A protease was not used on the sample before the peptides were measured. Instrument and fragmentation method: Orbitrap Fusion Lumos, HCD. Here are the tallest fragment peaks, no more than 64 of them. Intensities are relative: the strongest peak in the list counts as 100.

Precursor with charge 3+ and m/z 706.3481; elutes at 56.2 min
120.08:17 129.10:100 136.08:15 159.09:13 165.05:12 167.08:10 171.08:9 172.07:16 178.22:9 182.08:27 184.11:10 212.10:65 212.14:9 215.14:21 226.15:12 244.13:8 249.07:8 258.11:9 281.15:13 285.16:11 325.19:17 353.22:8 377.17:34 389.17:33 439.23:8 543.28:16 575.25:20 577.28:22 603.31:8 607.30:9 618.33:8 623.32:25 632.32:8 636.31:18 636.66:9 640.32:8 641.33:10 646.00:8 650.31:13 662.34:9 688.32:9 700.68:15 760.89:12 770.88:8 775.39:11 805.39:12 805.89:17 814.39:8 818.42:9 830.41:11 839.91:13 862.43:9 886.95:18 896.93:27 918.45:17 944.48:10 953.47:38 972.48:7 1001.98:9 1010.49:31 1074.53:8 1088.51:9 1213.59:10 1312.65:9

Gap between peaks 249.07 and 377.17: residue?
It works out to 128.10, which fits lysine (K) (residue mass 128.09).

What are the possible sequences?
PNLNEEQRNGFIQSLKDD, secure

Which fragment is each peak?
120.08 Imm-F
172.07 int NG
184.11 a2
212.10 b2
244.13 int KD
249.07 y2
258.11 int EQ
325.19 b3
377.17 y3
439.23 b4
577.28 y5
650.31 b11 2+
688.32 y6-NH3
700.68 p-NH3 3+
770.88 b13 2+
775.39 y13 2+
805.39 b14-H2O 2+
805.89 b14-H2O 2+ 13C
814.39 b14 2+
818.42 y7
839.91 y14 2+
862.43 b15-NH3 2+
896.93 y15 2+
953.47 y16 2+
1001.98 y17-NH3 2+
1010.49 y17 2+

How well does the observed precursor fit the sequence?
Taking 706.3468 as the calculated m/z, the error equals +1.9 ppm.